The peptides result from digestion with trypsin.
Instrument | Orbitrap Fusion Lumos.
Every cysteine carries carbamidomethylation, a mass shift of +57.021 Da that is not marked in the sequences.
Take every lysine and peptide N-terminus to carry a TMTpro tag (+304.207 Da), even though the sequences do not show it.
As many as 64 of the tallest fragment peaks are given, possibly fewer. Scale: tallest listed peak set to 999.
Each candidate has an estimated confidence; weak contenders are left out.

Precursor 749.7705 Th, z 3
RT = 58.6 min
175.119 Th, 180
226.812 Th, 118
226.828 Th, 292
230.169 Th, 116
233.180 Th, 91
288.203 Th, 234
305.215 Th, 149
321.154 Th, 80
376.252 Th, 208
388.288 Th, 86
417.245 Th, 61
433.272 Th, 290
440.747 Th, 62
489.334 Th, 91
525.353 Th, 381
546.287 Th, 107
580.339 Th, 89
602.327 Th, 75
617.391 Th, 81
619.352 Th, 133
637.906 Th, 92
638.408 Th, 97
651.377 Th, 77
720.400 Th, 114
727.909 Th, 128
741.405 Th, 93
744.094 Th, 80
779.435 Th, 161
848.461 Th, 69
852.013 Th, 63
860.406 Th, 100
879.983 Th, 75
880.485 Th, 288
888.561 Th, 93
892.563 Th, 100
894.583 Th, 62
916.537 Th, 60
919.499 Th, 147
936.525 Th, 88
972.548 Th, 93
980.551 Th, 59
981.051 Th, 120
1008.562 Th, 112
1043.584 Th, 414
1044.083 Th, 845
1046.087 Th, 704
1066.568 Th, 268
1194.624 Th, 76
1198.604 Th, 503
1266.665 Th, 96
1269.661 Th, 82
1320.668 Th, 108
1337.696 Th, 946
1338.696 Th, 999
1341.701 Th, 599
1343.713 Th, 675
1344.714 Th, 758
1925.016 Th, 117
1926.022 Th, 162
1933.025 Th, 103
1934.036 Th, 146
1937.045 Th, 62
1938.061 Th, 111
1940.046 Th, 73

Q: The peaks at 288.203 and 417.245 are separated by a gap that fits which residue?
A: The observed gap, 129.042, agrees with the residue mass of glutamate (E), 129.043.

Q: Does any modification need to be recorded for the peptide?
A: Nope.

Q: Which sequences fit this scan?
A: ALGAKPQINAEEEIR (confidence 0.99)

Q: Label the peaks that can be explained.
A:
- y1+, 175.119
- y2+, 288.203
- y3+, 417.245
- y4+, 546.287
- y7+, 860.406
- y10+, 1198.604
- y13++, 879.983
- y14++, 936.525
- b1+, 376.252
- b2+, 489.334
- b4+, 617.391
- b5++, 525.353
- b7++, 637.906
- b13++, 980.551
- precursor-NH3+++, 744.094
- cleaved tag, 305.215
- b7++ isotope, 638.408
- b13++ isotope, 981.051
Probable second peptide in the scan: QFAQTPALYR/2 at m/z 749.92, with b2+ 580.339, y5+ 619.352, b3+ 651.377, y6+ 720.400, b4+ 779.435, y7+ 848.461, b5+ 880.485, y8+ 919.499, y9+ 1066.568